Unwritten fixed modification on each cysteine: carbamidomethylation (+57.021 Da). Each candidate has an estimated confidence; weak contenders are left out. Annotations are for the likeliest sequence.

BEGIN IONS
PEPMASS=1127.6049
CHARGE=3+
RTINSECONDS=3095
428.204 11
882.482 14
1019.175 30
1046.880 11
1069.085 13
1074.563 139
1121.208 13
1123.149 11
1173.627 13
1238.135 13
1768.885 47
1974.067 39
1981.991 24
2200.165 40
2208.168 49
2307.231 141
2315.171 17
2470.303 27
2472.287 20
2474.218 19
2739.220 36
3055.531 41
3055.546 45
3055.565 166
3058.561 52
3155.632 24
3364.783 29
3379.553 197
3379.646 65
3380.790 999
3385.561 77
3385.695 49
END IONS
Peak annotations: y11 1074.563; y12 +V 1173.627; y21 2200.165; y22 +D 2315.171; y30 3055.546; b17(2+) 882.482; b19 +PI 1974.067; b20(2+) +Y 1069.085; b21 +A 2208.168; b22 +V 2307.231; precursor 3380.790
Shortlist:
* LLVPGSELVGTDPNTRNPIYAVPNVGVM(ox)SGIGK (90%)
Modified residues: oxidation on M28
Molecular formula: C149H246N40O47S
Calculated monoisotopic mass: 3379.7810 Da
Mass error: +3.5 ppm
Share of listed intensity explained: 61%
Protein match: Type IX secretion system protein PorV domain-containing protein (D1631_08170, A0A3M7LDE2)
Protein's organism: Chryseobacterium nematophagum
Residues the ladder does not order: L1-V3, P4-T11, P13-N17, P18-I19, P23-K33

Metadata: Material from Chryseobacterium nematophagum was analysed. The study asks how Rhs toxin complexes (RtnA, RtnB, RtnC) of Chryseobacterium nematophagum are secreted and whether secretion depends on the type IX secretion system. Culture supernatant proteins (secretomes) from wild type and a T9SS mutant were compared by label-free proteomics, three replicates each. The sample: material: culture supernatant (secreted proteins); genotype: wild type; time: overnight culture; extract: TCA precipitation. Proteins were cut into peptides with trypsin. Data were collected on timsTOF HT.